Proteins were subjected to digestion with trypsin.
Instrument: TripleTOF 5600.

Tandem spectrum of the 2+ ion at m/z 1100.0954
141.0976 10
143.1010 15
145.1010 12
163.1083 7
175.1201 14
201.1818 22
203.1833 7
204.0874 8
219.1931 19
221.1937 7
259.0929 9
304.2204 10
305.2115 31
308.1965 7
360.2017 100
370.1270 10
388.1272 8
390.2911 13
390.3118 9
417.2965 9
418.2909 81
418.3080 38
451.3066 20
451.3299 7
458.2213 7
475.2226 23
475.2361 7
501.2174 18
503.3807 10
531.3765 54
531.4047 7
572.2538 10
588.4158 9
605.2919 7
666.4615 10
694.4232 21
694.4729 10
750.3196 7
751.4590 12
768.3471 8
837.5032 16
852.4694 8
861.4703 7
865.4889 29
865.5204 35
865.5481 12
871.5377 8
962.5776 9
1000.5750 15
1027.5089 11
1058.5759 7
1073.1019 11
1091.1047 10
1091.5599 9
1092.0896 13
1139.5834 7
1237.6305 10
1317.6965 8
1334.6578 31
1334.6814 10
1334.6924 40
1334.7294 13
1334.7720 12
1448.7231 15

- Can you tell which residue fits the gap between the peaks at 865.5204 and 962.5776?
  Here the gap is 97.0572, a match for proline (P) with its residue mass of 97.0528.

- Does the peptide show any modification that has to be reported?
  Reportable modification: yes; an iTRAQ 8-plex tag on the N-terminus and deamidation on N13.

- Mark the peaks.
  175.1201 y1; 308.1965 PPI internal; 360.2017 y3; 418.2909 b1; 475.2226 y4; 503.3807 a2; 531.3765 b2; 666.4615 a3; 750.3196 y6-NH3; 751.4590 b4; 865.5204 b5; 962.5776 b6; 1027.5089 y8; 1091.1047 prec-H2O 2+; 1091.5599 prec-NH3 2+; 1237.6305 y10; 1334.6814 y11; 1448.7231 y12

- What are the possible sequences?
  [iTRAQ8plex]-ILYGNPPIFIYEN[Deamidated]GQR (strong, 95%)

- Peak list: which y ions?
  y1, y3, y4, y8, y10, y11 and y12.